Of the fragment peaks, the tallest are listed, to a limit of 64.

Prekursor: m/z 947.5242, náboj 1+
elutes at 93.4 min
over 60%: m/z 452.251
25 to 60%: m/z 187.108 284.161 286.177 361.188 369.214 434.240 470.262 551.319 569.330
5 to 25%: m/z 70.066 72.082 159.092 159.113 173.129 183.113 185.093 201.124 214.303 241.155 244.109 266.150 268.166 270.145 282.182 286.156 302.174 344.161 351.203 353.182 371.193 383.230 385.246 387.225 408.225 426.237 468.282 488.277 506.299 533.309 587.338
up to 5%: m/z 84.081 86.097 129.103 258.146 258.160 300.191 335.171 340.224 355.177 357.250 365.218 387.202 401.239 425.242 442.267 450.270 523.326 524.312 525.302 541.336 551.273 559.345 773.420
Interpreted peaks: V immonium = 72.082; W immonium = 159.092; a2 = 159.113; b2 = 187.108; internal VVT-H2O = 282.182; internal VTT-H2O = 284.161; b3 = 286.177; internal VVT = 300.191; internal VTT = 302.174; y3 = 361.188; b4-H2O = 369.214; internal TVW = 387.202; b4 = 387.225; internal VVTT = 401.239; b5-H2O = 470.262; b5 = 488.277; a6 = 559.345; b6-H2O = 569.330; b6 = 587.338; b7 = 773.420
Hits:
* SVVTTVWGV	very high
Mods: none; Formula: C44H70N10O13; Calculated mass: 946.5124 Da; Error: +4.8 ppm

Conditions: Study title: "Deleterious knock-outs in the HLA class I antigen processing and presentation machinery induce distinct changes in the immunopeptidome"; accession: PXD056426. Material from Homo sapiens was analysed. Experimental condition: strain: HAP1; material: cultured cells; extract: HLA class I immunopeptides (W6/32 immunoprecipitation). Take into account that no protease digestion was applied to these peptides. The mass spectrometer used was Q Exactive HF, with HCD as the fragmentation method.